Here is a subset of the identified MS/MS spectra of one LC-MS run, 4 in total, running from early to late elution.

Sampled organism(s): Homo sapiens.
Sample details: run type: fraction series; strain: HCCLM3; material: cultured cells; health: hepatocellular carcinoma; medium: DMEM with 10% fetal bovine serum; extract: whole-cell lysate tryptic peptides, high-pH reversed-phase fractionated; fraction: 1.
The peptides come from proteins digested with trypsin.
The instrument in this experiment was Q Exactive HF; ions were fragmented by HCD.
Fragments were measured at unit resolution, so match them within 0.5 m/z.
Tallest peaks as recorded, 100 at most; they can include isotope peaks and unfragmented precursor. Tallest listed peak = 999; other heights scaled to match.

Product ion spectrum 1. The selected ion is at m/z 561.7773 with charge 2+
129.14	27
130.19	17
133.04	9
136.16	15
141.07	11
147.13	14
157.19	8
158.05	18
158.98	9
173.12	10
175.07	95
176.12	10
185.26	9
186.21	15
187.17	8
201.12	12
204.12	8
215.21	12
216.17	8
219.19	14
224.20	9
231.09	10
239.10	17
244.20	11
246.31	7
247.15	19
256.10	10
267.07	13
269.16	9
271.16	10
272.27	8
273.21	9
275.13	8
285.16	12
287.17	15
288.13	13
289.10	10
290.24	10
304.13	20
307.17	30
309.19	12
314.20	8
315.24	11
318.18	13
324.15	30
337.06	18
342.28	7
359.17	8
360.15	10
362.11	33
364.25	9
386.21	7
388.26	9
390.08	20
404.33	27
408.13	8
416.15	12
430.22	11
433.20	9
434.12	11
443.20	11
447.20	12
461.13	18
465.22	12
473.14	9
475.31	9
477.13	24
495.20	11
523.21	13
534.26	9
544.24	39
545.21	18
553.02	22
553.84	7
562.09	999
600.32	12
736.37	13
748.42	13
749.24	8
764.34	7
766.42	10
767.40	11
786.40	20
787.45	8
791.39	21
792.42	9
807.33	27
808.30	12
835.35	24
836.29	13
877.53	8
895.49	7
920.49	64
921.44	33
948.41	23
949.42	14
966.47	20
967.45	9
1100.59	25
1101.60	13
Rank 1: GGAEGELQALR with a sodium ion in place of a proton (+21.982 Da) (unlocalised)
Posterior probability: 90%
Protein's organism: Homo sapiens | Observed mass: 1121.540 Da
Matched peaks:
- 157.19: y(1)-18
- 175.07: y(1)
- 271.16: y(2)-17
- 288.13: y(2)
- 337.06: b(4)
- 342.28: y(3)-17
- 359.17: y(3)
- 523.21: b(6)
- 553.02: prec-18^2
- 600.32: y(5)
- 764.34: b(8)
- 786.40: y(7)
- 787.45: y(7) isotope
- 835.35: b(9)
- 836.29: b(9) isotope
- 948.41: b(10)
- 949.42: b(10) isotope

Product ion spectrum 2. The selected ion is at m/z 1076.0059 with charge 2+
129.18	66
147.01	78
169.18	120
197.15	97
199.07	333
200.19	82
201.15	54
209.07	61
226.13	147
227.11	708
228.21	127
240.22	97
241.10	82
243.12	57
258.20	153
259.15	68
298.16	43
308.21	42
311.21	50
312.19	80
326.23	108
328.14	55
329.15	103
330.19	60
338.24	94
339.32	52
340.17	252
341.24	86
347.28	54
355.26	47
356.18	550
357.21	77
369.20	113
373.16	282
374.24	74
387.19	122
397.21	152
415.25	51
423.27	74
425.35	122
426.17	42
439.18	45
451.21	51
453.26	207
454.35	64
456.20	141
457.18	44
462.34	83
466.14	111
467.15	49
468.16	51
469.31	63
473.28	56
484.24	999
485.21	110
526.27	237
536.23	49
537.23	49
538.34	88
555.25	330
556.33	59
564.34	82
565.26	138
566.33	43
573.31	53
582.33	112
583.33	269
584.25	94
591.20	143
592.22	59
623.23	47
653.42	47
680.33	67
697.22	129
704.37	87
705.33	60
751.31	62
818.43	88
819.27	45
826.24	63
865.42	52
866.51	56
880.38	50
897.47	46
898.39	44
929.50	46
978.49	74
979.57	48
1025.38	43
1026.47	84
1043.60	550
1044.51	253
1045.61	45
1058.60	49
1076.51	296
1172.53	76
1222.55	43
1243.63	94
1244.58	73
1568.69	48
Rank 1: PEEQVPVEAEPQNIEDEAK
Posterior probability: 99%
Modifications: none | Theoretical neutral mass: 2150.0015 Da | Protein's organism: Homo sapiens | Observed mass: 2149.997 Da | Residues whose order the peaks leave open: P1-E2, V7-E8, P11-Q12, E17-A18
Matched peaks:
- 129.18: y(1)-18
- 147.01: y(1)
- 199.07: a(2)
- 209.07: b(2)-18
- 227.11: b(2)
- 328.14: a(3)
- 329.15: y(3)-18
- 338.24: b(3)-18
- 347.28: y(3)
- 356.18: b(3)
- 357.21: b(3) isotope
- 456.20: a(4)
- 462.34: y(4)
- 466.14: b(4)-18
- 484.24: b(4)
- 485.21: b(4) isotope
- 555.25: a(5)
- 565.26: b(5)-18
- 573.31: y(5)-18
- 583.33: b(5)
- 584.25: b(5) isotope
- 591.20: y(5)
- 592.22: y(5) isotope
- 680.33: b(6)
- 704.37: y(6)
- 818.43: y(7)
- 819.27: y(7) isotope
- 880.38: a(8)
- 929.50: y(8)-17
- 1026.47: y(9)-17
- 1043.60: y(9)
- 1044.51: y(9) isotope
- 1172.53: y(10)
- 1243.63: y(11)
- 1244.58: y(11) isotope
- 1568.69: y(14)

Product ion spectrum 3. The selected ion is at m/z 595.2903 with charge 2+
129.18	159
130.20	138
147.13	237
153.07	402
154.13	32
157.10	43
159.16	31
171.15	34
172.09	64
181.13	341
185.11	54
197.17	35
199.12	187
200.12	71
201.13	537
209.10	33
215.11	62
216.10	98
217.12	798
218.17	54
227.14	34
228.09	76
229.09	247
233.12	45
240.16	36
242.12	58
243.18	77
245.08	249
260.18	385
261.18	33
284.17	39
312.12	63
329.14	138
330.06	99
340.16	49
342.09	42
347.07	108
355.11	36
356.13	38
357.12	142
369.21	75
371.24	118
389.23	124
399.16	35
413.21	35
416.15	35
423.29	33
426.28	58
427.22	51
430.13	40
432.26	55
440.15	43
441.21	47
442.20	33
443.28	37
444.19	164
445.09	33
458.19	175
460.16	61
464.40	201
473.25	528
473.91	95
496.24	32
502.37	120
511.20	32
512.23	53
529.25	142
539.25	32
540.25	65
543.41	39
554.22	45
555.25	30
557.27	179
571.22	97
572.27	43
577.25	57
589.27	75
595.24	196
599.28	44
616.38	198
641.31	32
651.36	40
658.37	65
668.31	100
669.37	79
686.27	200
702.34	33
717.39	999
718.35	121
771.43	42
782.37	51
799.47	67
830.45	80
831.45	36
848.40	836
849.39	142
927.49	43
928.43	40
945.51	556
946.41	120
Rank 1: DEPMTNLELK
Posterior probability: 99%
Modifications: none | Theoretical neutral mass: 1188.5696 Da | Protein's organism: Homo sapiens | Observed mass: 1188.566 Da | Residues whose order the peaks leave open: D1-E2
Matched peaks:
- 129.18: y(1)-18
- 147.13: y(1)
- 217.12: a(2)
- 227.14: b(2)-18
- 243.18: y(2)-17
- 245.08: b(2)
- 260.18: y(2)
- 342.09: b(3)
- 371.24: y(3)-18
- 389.23: y(3)
- 464.40: y(8)-18^2
- 473.25: b(4) or y(8)^2
- 502.37: y(4)
- 616.38: y(5)
- 717.39: y(6)
- 718.35: y(6) isotope
- 830.45: y(7)-18
- 848.40: y(7)
- 849.39: y(7) isotope
- 927.49: y(8)-18
- 945.51: y(8)
- 946.41: y(8) isotope

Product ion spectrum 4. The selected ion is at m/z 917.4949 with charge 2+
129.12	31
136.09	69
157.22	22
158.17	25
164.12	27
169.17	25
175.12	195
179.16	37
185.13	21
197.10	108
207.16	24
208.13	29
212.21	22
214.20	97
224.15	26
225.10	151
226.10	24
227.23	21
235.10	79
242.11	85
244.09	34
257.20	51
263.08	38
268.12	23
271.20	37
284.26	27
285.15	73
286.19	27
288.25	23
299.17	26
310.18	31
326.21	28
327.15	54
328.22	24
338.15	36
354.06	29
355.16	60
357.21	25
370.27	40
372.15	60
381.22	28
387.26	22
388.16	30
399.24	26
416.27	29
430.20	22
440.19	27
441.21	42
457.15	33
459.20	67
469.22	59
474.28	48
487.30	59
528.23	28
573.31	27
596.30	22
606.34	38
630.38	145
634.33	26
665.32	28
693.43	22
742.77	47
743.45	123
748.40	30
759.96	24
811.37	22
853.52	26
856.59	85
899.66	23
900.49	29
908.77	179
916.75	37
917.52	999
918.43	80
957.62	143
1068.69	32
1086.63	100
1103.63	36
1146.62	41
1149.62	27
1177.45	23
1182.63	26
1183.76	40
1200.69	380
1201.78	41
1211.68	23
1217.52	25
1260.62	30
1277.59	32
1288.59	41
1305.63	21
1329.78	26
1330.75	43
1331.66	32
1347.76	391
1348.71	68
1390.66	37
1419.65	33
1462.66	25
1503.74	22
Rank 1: VYSHFNETLLGVSVIR
Posterior probability: 99%
Modifications: none | Theoretical neutral mass: 1832.9785 Da | Protein's organism: Homo sapiens | Observed mass: 1832.975 Da | Residues whose order the peaks leave open: V1-Y2, S3-H4
Matched peaks:
- 136.09: immonium Y
- 158.17: y(1)-17
- 175.12: y(1)
- 235.10: a(2)
- 263.08: b(2)
- 271.20: y(2)-17
- 288.25: y(2)
- 370.27: y(3)-17
- 387.26: y(3)
- 459.20: a(4)
- 469.22: b(4)-18
- 474.28: y(4)
- 487.30: b(4)
- 573.31: y(5)
- 606.34: a(5)
- 630.38: y(6)
- 634.33: b(5)
- 743.45: y(7)
- 748.40: b(6)
- 856.59: y(8)
- 908.77: prec-18^2
- 957.62: y(9)
- 1068.69: y(10)-18
- 1086.63: y(10)
- 1182.63: y(11)-18
- 1183.76: y(11)-17
- 1200.69: y(11)
- 1201.78: y(11) isotope
- 1329.78: y(12)-18
- 1330.75: y(12)-17
- 1331.66: y(12)-17 isotope
- 1347.76: y(12)
- 1348.71: y(12) isotope